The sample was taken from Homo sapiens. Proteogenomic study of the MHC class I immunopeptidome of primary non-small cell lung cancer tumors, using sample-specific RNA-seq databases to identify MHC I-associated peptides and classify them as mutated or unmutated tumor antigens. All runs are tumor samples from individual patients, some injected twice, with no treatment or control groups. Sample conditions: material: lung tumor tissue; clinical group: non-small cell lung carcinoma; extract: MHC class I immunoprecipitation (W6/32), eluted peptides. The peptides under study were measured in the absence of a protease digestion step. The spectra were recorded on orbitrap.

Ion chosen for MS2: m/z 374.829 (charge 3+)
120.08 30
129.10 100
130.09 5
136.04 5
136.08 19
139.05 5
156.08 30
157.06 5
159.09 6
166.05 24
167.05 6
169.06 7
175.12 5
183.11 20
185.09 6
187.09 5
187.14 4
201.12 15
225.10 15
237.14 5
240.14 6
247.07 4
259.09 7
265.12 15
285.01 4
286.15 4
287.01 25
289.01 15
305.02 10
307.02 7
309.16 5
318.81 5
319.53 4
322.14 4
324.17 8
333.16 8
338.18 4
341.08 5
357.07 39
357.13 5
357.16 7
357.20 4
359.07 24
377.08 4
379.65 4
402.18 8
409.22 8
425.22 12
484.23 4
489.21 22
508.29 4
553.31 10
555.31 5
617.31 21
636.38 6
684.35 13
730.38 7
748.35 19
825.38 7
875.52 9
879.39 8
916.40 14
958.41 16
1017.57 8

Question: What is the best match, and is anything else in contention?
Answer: NEMMKSHVM[Oxidation] [0.99]

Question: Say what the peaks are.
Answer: 166.05 (y1), 201.12 (y2-CH4SO), 265.12 (y2), 309.16 (y5 2+), 338.18 (y3-CH4SO), 357.13 (b3-H2O), 402.18 (y3), 425.22 (y4-CH4SO), 489.21 (y4), 553.31 (y5-CH4SO), 617.31 (y5), 684.35 (y6-CH4SO), 748.35 (y6), 879.39 (y7)